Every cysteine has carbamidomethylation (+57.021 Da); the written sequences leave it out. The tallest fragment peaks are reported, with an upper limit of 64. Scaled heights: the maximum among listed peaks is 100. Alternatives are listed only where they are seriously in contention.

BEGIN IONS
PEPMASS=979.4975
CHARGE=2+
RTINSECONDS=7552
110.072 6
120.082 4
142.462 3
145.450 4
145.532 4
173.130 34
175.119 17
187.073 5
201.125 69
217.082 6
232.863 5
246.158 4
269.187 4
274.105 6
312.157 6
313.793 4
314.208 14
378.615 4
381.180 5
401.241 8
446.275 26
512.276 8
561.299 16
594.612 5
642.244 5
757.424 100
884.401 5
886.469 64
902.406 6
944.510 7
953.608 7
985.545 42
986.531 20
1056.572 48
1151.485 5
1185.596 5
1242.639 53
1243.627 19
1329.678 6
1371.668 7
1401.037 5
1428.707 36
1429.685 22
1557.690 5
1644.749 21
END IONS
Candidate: TVISEGEGEAVEPVDSIAR
Assignment confidence: high, 99%
Error: +8.4 ppm
Share of listed intensity explained: 77%
Bonds covered: 14 of 18
Protein's organism: Homo sapiens
Marked peaks:
173.130: a2
175.119: y1
187.073: internal EG
201.125: b2
217.082: internal SE
246.158: y2
274.105: internal SEG
312.157: internal PVD
314.208: b3
401.241: b4
446.275: y4
512.276: b5-H2O
561.299: y5
757.424: y7
884.401: b9-H2O
886.469: y8
902.406: b9
985.545: y9
1056.572: y10
1242.639: y12
1371.668: y13
1428.707: y14

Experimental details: Species: Homo sapiens. Conditions of this sample: method: Q Exactive, LC-MS/MS. The method of fragmentation was HCD.